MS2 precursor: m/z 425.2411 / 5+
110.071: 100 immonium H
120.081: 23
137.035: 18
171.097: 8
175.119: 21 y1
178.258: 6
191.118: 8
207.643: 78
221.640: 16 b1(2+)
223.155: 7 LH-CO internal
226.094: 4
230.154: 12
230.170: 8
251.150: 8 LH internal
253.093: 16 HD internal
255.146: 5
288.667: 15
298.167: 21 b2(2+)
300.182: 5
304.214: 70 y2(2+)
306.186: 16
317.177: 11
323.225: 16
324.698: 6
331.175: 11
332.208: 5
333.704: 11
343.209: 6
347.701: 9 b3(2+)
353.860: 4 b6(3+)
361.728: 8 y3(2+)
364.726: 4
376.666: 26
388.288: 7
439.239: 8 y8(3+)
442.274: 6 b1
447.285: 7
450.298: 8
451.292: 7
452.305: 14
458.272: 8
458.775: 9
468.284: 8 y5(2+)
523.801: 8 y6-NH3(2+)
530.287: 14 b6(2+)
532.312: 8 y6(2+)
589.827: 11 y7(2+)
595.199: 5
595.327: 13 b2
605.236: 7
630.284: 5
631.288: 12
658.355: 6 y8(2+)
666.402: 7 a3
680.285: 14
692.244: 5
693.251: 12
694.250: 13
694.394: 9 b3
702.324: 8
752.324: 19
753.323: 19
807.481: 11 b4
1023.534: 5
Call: [TMTpro]-HH[Oxidation]VLHDQNVDK[TMTpro]R
Assignment confidence: moderate, 80%
Lower-ranked matches: [TMTpro]-H[Oxidation]HVLHDQNVDK[TMTpro]R, very weak, 5%
These differ only in where the modification sits.
Species: Mus musculus

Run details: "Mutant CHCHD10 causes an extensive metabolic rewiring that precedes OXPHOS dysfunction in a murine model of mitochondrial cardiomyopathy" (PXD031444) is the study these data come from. Sampled organism(s): Mus musculus. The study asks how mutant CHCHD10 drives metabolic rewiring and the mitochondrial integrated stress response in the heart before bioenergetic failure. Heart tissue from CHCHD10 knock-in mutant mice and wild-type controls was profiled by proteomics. Sample details: material: heart. Protease: trypsin. For these measurements the instrument was Orbitrap Fusion Lumos and fragmentation was done by HCD.